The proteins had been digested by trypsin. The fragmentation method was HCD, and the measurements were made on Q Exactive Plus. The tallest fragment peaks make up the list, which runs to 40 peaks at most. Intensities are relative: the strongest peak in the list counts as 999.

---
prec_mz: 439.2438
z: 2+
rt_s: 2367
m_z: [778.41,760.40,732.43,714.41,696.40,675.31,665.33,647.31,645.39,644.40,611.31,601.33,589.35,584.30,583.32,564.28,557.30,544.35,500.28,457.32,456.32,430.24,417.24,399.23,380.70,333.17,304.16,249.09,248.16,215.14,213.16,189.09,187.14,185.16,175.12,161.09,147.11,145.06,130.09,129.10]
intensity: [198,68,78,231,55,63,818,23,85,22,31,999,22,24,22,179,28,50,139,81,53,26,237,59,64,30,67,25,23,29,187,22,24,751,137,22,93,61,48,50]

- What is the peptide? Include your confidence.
  VLTM[Oxidation]LER, probability 0.99

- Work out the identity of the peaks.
  y1 = 175.12, y2 = 304.16, y3 = 417.24, y4 = 564.28, y5 = 665.33, y5(2+) = 333.17, y6 = 778.41, b2 = 213.16, y3-18 = 399.23, y4-64 = 500.28, y5-64 = 601.33, y5-18 = 647.31, y6-64 = 714.41, y6-18 = 760.40, y6-18(2+) = 380.70, a2 = 185.16, parent-18(2+) = 430.24, internal LT-28 = 187.14, internal LT = 215.14, internal TM[Oxidation] = 249.09

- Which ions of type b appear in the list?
  b2.

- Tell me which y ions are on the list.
  y1, y2, y3, y4, y5 and y6.

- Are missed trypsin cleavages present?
  No site was missed.